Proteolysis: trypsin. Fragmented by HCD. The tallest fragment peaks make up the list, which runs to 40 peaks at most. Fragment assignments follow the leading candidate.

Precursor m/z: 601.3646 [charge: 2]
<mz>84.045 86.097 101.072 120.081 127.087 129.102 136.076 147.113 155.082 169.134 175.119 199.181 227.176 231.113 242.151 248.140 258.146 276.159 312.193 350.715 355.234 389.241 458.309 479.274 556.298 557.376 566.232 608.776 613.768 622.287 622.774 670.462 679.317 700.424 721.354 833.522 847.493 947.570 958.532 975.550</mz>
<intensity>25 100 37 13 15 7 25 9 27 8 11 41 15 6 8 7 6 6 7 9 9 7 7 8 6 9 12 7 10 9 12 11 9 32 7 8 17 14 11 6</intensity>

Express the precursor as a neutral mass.
1200.715 Da, i.e. (m/z − 1.00728) × 2.

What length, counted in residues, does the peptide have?
10 residues in total.

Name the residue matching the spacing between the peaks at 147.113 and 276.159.
The residue mass of glutamate (E) is 129.043, which matches the gap of 129.046.

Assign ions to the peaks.
imm(L/I) = 86.10, a2 = 199.18, imm(Q) = 101.07, y6 = 700.42, imm(E-H2O) = 84.05, y7 = 847.49, b2 = 227.18, imm(F) = 120.08, y8-NH3 = 958.53, y6++ = 350.72, b3 = 355.23, y1 = 147.11, internal-LQ = 242.15, y8-H2O++ = 479.27, internal-PTL = 312.19, y1-H2O = 129.10, y3 = 389.24, y8 = 975.55, y2-H2O = 258.15, y2 = 276.16

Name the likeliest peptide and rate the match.
LLQFPTLLEK - 99%

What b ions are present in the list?
b2 and b3.